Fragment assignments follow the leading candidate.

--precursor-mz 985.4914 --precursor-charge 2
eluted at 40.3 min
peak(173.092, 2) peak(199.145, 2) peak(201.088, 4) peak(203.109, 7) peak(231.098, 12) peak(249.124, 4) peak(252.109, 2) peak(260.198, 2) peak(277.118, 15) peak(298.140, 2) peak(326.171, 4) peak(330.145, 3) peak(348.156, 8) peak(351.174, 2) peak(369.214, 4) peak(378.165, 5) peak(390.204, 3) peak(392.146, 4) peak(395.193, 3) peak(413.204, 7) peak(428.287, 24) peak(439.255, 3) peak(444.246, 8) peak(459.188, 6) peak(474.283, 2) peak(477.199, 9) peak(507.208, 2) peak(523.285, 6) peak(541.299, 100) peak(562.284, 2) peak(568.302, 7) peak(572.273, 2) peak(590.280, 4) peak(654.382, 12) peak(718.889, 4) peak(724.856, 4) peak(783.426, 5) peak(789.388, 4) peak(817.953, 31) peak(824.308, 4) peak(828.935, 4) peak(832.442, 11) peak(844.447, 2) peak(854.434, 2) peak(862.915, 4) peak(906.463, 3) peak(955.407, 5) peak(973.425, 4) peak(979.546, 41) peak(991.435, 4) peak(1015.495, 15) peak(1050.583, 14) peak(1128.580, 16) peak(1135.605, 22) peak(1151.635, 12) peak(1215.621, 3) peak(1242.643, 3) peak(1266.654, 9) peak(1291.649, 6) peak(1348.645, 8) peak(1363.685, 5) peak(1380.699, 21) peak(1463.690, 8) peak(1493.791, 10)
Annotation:
444.25	y4
541.30	y5 +P
654.38	y6 +L
783.43	y7 +E
979.55	y9 +PV
1050.58	y10 +A
1151.64	y11 +T
1266.65	y12 +D
1380.70	y13 +N
1493.79	y14 +L
201.09	b2 +EA
348.16	b3 +F
477.20	b4 +E
590.28	b5 +L
991.44	b9
523.29	y5-18
1363.69	y13-17
330.15	b3-18
459.19	b4-18
572.27	b5-18
973.43	b9-18
173.09	a2
562.28	a5
249.12	int FE-28
277.12	int FE
298.14	int PAE
326.17	int PVE
369.21	int TAPV
390.20	int FEL
395.19	int PPAE
439.26	int PVEL
Matches:
1. EAFELNDTAPVELPPAEK - almost certain, 99%
Mods: none | Chemical formula: C88H136N20O31 | Monoisotopic mass: 1968.9680 Da | Matched intensity: 58% | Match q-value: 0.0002 | Measured neutral mass: 1968.968 Da | Residues the ladder does not order: E1-A2, P10-V11, P15-K18

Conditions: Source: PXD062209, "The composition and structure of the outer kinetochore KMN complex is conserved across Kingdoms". The sample material stems from Arabidopsis thaliana. Arabidopsis cell cultures expressing GSrhino-tagged baits; GSrhino affinity pull-down, on-bead tryptic digestion; LC-MS/MS on Q Exactive; NSAF-based filtering against a control AP-MS dataset. Conditions of this sample: material: cell suspension culture; extract: GSrhino affinity purification, on-bead digest. The proteins were cleaved with trypsin. The experiment used Q Exactive as its mass spectrometer.